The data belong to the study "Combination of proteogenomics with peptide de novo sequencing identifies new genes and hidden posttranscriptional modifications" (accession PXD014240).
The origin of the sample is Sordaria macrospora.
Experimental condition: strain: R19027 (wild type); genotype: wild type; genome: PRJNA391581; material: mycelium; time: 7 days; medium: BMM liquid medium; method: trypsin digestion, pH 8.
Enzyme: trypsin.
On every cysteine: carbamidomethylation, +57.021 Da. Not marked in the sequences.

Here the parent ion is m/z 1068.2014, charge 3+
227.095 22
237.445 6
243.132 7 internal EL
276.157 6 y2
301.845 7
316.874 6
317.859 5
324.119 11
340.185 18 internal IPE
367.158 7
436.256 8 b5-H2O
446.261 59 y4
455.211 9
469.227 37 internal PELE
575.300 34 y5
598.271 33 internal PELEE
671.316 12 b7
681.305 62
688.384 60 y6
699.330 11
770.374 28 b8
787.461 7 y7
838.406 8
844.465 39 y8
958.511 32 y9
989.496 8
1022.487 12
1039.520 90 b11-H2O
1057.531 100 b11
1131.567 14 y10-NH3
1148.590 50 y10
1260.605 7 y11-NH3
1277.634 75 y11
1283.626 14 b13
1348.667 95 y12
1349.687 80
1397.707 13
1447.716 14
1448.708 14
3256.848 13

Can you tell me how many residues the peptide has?
Residue count: 30.

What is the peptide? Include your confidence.
VGPTVCGVSSIPELEETVAEW[Trp->Kynurenin]NGVLEGLEK (high)

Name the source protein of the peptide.
NADP-dependent oxidoreductase domain-containing protein (SMACR_03307, A0A8S9A1J7), residues 324 to 353.